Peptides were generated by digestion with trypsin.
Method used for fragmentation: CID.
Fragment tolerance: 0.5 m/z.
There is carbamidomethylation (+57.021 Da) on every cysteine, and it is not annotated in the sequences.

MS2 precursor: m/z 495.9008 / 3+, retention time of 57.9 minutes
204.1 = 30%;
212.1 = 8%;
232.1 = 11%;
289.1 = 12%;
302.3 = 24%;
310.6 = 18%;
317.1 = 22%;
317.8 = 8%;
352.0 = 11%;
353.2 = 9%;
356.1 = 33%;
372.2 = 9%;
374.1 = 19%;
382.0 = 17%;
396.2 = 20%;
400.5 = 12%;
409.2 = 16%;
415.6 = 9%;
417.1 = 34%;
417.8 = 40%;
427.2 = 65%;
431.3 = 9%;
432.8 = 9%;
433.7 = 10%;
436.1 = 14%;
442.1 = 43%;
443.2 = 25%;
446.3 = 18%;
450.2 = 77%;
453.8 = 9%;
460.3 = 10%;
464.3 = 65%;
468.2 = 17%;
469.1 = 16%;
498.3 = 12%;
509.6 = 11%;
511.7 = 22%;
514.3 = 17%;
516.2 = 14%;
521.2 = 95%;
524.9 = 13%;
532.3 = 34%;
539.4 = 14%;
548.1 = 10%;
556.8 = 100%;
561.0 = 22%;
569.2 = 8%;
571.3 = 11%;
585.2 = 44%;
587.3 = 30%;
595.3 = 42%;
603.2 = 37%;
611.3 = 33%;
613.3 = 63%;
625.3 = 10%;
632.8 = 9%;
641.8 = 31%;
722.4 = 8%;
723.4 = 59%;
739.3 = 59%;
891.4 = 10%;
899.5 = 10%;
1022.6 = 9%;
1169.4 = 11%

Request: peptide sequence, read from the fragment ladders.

With m/z 495.9008 and charge 3+, the precursor has a neutral mass of 1484.681 Da.

Series: y; read from: C-terminus; start: water plus a proton (19.018):
y2 204.1: +185.1 = perhaps A + N, or G + K/Q (order unknown)
y3 317.1: +113.0 = L/I
y4 464.3: +147.2 = F
y5 611.3: +147.0 = perhaps F, or M(+15.99)
y6 739.3: +128.0 = K/Q
y7 899.5: +160.2 = C(+57.02)
From: last y ion; to: whole peptide (MH+); difference: 586.2 = an unresolved gap

b ions: N-terminus first, starting mass one proton (1.007):
b? 374.1: +373.1 = an unresolved gap
b? 516.2: +142.1 = perhaps A + A
b? 587.3: +71.1 = A
b? 1169.4: +582.1 = an unresolved gap
Last b ion to MH+ minus water: 298.3 = an unresolved gap

Together the steps give [373.1 Da][142.1 Da]AC(K/Q)[147.0 Da]FL[185.1 Da], with each open stretch written as its mass. L is written for L/I.

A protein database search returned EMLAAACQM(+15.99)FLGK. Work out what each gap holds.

Gap 373.1 -> EML (373.167)
Gap 142.1 -> AA (142.074)
Gap 147.0 -> M(+15.99) (147.035)
Gap 185.1 -> GK (185.116)
Calculated mass 1484.683 Da; observed 1484.681 Da.

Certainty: very high, 99%
Assigned peaks: 204.1 y2, 317.1 y3, 356.1 b3-H2O, 374.1 b3, 427.2 b4-H2O, 446.3 y4-H2O, 450.2 y7++, 464.3 y4, 498.3 b5-H2O, 511.7 b9++, 516.2 b5, 521.2 y9++, 556.8 y10++, 585.2 b10++, 587.3 b6, 611.3 y5, 613.3 y11++, 632.8 b11-H2O++, 641.8 b11++, 739.3 y6, 899.5 y7, 1169.4 b10